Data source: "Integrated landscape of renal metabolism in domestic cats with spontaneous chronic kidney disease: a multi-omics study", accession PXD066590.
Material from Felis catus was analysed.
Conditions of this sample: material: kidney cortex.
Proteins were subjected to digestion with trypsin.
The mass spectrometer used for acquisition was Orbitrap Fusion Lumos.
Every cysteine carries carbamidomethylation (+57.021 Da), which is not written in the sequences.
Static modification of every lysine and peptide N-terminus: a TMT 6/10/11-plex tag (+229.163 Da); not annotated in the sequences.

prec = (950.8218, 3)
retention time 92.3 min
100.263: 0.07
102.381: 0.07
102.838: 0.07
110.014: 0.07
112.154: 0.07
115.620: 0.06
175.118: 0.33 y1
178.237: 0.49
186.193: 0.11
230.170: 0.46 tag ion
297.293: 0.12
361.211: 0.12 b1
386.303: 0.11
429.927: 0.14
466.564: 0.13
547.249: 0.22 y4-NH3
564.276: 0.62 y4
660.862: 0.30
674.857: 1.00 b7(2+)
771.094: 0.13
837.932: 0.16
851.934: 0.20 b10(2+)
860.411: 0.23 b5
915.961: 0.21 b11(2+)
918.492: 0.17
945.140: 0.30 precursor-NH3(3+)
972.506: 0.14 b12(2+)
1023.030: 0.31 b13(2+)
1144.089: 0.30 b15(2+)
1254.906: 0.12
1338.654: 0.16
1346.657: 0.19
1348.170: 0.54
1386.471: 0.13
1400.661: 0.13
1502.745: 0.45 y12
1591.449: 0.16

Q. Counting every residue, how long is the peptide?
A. Number of residues: 19.

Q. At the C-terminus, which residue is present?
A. Arginine (R)

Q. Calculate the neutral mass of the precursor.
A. 2849.444 Da, found by subtracting 1.00728 from the m/z and multiplying the difference by 3.

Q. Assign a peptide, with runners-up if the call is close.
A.
  MQQENMKPQEQLTLEPYER | confident

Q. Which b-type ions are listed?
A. b1, b5, b7, b10, b11, b12, b13 and b15.

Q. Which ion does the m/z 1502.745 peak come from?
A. Peak m/z 1502.745 -> y12: the last 12 residues (PQEQLTLEPYER), charge 1+.